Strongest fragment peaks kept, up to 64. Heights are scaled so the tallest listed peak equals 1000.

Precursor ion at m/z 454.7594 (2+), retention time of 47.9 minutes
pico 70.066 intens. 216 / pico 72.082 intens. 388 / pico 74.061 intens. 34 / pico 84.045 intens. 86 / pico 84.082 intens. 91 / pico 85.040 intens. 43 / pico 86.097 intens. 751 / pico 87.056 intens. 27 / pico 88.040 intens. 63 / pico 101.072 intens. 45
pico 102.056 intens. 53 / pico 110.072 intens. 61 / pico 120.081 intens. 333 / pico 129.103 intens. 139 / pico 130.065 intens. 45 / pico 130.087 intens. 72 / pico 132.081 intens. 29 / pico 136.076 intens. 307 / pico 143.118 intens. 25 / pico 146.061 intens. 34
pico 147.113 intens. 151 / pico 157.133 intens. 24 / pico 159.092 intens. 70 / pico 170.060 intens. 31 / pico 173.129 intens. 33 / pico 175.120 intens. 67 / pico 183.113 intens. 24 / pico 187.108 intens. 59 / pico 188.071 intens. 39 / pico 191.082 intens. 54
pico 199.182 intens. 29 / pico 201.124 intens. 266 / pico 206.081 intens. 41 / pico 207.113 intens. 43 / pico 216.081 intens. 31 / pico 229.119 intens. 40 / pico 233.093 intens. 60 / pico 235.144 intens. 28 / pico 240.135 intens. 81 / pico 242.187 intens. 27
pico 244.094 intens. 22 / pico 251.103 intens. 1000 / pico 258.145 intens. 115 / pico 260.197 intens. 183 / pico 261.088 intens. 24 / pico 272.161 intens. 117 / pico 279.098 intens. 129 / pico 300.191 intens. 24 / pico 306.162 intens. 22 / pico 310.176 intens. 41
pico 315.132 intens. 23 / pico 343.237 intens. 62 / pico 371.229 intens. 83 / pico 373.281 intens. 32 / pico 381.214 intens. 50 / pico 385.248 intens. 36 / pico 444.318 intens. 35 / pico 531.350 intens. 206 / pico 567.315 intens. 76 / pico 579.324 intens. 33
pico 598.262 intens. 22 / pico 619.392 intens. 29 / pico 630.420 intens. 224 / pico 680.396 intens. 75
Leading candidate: DYVSAILK, probability 0.99
Modifications: none; Chemical formula: C42H69N9O13; Mass error: +3.0 ppm; Intensity explained: 64%; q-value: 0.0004; Measured neutral mass: 907.504 Da; Order not shown by the fragments: D1-Y2
Peak labels: 72.08 [V immonium], 84.08 [K-NH3 immonium], 86.10 [L/I immonium], 88.04 [a(1)], 129.10 [y(1)-H2O], 130.09 [y(1)-NH3], 136.08 [Y immonium], 147.11 [y(1)], 187.11 [int VS], 240.14 [int VSA-H2O], 242.19 [y(2)-H2O], 251.10 [a(2)], 258.15 [int VSA], 260.20 [y(2)], 261.09 [b(2)-H2O], 272.16 [int SAI], 279.10 [b(2)], 371.23 [int VSAI], 373.28 [y(3)], 385.25 [int SAIL], 444.32 [y(4)], 531.35 [y(5)], 630.42 [y(6)]

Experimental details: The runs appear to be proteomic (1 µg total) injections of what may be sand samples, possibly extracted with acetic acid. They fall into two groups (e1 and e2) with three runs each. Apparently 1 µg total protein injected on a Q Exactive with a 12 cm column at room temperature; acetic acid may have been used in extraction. For digestion, trypsin was used. The fragmentation method was HCD.